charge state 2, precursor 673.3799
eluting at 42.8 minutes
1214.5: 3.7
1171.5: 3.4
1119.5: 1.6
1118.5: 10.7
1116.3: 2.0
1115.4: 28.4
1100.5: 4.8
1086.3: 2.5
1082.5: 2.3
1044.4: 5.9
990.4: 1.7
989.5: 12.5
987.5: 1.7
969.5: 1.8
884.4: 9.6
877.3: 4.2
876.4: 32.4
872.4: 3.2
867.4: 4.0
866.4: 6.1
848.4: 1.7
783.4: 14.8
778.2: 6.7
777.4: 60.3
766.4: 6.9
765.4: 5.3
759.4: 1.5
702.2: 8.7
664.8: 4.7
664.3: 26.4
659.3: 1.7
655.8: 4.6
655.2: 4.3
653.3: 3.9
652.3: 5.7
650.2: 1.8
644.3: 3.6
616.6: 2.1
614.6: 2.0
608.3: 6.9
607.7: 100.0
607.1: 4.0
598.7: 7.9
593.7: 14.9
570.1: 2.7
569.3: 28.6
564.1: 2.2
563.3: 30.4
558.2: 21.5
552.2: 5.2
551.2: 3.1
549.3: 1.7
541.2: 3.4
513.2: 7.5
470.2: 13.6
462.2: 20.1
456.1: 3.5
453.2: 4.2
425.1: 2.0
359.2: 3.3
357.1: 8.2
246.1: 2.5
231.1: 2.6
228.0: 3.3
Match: LNELVTLTCLAR
How sure: 99%
Next best: none found
Precursor mass error: +1.3 ppm
Intensity explained: 74%
Bonds covered: 9 of 11
Order taken from the database: L1-N2, T6-L7
Identified fragments:
1214.5: 3.7 n/a
1171.5: 3.4 b11
1119.5: 1.6 y10 iso1
1118.5: 10.7 y10
1116.3: 2.0 n/a
1115.4: 28.4 n/a
1100.5: 4.8 b10
1086.3: 2.5 n/a
1082.5: 2.3 b10-H2O
1044.4: 5.9 n/a
990.4: 1.7 y9 iso1
989.5: 12.5 y9
987.5: 1.7 b9
969.5: 1.8 b9-H2O
884.4: 9.6 b8
877.3: 4.2 y8 iso1
876.4: 32.4 y8
872.4: 3.2 n/a
867.4: 4.0 n/a
866.4: 6.1 b8-H2O
848.4: 1.7 n/a
783.4: 14.8 b7
778.2: 6.7 y7 iso1
777.4: 60.3 y7
766.4: 6.9 b7-NH3
765.4: 5.3 b7-H2O
759.4: 1.5 y7-H2O
702.2: 8.7 n/a
664.8: 4.7 n/a
664.3: 26.4 parent-H2O^2+
659.3: 1.7 y6-NH3
655.8: 4.6 n/a
655.2: 4.3 n/a
653.3: 3.9 n/a
652.3: 5.7 b6-H2O
650.2: 1.8 n/a
644.3: 3.6 n/a
616.6: 2.1 n/a
614.6: 2.0 n/a
608.3: 6.9 n/a
607.7: 100.0 y11-H2O^2+
607.1: 4.0 n/a
598.7: 7.9 n/a
593.7: 14.9 n/a
570.1: 2.7 b5 iso1
569.3: 28.6 b5
564.1: 2.2 y5 iso1
563.3: 30.4 y5
558.2: 21.5 n/a
552.2: 5.2 b5-NH3
551.2: 3.1 b5-H2O
549.3: 1.7 n/a
541.2: 3.4 a5
513.2: 7.5 n/a
470.2: 13.6 b4
462.2: 20.1 y4
456.1: 3.5 n/a
453.2: 4.2 b4-NH3
425.1: 2.0 n/a
359.2: 3.3 y3
357.1: 8.2 b3
246.1: 2.5 y2
231.1: 2.6 n/a
228.0: 3.3 b2

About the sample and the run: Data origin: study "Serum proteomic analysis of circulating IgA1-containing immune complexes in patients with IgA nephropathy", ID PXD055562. This one is from Homo sapiens. Protein cleavage by trypsin. MS used: LTQ Orbitrap Velos. Fragment m/z values are accurate only to about 0.5.